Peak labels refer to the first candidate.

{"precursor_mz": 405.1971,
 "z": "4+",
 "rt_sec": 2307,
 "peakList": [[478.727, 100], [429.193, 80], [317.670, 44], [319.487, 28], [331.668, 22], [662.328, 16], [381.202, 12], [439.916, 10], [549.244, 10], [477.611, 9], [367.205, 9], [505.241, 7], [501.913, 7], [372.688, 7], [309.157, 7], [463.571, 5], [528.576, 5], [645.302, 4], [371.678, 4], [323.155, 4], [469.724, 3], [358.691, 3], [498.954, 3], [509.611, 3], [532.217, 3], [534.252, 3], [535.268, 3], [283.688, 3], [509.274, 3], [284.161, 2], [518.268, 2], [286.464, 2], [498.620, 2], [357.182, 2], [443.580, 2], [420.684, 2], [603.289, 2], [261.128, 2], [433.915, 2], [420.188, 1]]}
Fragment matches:
- 371.678: y7++
- 429.193: y8++ +N(+0.98)
- 286.464: y8+++
- 478.727: y9++ +V
- 319.487: y9+++
- 535.268: y10++ +I
- 357.182: y10+++
- 463.571: y12+++ +RY
- 501.913: y13+++ +D
- 549.244: b4
- 662.328: b5 +I
- 331.668: b5++
- 381.202: b6++ +V
- 420.188: y8-H2O++
- 420.684: y8-NH3++
- 469.724: y9-H2O++
- 532.217: b4-NH3
- 645.302: b5-NH3
- 323.155: b5-NH3++
- 372.688: b6-NH3++
Candidates, best first: {"NDRYIVN(+0.98)GSHEANK": "85%"}
Modifications: deamidation on N7; Molecular formula: C67H104N22O25; Mass error: +3.1 ppm; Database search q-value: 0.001; Measured neutral mass: 1616.759 Da; Stretches of unproven order: R3-Y4, G8-K14

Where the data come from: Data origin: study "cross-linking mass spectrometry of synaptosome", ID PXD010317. Organism of origin: Mus musculus. Recorded for this sample: run type: fraction series; strain: C57BL/6; material: cerebellum; extract: synaptosome fraction; treatment: DSSO cross-linking; fraction: SCX fraction 19. For digestion, trypsin was used. The mass spectrometer used was LTQ Orbitrap Elite, with CID as the fragmentation method.